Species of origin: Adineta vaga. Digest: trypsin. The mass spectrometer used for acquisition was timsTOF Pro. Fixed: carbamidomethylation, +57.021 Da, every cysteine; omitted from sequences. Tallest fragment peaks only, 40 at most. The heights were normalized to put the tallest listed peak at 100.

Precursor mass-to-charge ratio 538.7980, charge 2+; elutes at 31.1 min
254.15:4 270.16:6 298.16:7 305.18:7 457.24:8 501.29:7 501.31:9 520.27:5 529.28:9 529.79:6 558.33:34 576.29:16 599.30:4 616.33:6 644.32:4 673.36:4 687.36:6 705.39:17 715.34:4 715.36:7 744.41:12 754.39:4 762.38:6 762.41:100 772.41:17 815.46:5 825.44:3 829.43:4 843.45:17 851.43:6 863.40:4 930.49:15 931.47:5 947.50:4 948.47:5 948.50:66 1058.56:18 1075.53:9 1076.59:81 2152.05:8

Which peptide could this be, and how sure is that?
#1 KWGFGPVASK (99%)

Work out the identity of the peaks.
305.18 (y3) | 501.31 (y5) | 558.33 (y6) | 705.39 (y7) | 762.41 (y8) | 948.50 (y9) | 576.29 (b5) | 772.41 (b7) | 843.45 (b8) | 930.49 (b9) | 931.47 (y9-NH3) | 298.16 (b2-NH3) | 825.44 (b8-H2O) | 457.24 (b9-NH3++) | 744.41 (a7) | 815.46 (a8) | 529.79 (precursor-H2O++) | 1076.59 (precursor) | 254.15 (int. GPV)

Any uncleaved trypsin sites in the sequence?
It contains 1, located after K1.